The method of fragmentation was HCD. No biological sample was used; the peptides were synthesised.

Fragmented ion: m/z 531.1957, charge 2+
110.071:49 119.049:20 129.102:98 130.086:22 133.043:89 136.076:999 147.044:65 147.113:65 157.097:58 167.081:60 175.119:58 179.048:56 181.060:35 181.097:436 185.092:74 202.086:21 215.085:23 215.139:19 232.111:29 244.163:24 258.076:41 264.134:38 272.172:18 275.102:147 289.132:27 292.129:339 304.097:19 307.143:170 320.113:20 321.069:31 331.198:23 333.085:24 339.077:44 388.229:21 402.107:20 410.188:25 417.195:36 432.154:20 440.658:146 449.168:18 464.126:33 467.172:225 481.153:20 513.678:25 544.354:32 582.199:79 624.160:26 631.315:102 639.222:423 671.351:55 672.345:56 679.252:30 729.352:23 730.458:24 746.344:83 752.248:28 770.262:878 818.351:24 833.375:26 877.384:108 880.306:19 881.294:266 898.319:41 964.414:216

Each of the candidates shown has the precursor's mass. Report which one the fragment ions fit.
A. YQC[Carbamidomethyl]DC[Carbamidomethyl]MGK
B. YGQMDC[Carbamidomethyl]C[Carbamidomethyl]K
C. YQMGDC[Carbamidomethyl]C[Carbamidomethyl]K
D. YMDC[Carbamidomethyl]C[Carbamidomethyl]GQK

It's C: YQMGDC[Carbamidomethyl]C[Carbamidomethyl]K. How many b and y ions match? 4 for A, 5 for B, 9 for C and 2 for D.

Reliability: high, 99%
What each peak is: y1-18 129.102 | y1-17 130.086 | immonium C(cam) 133.043 | immonium Y 136.076 | y1 147.113 | a2 264.134 | b2-17 275.102 | y2-18 289.132 | b2 292.129 | int MGD 304.097 | y2 307.143 | y5^2+ 320.113 | int C[Carbamidomethyl]C[Carbamidomethyl] 321.069 | int GDC[Carbamidomethyl] 333.085 | int QMGD 432.154 | y7-18^2+ 440.658 | int MGDC[Carbamidomethyl] 464.126 | y3 467.172 | y4 582.199 | y5 639.222 | y6-18 752.248 | y6 770.262 | y7-18 880.306 | y7-17 881.294 | y7 898.319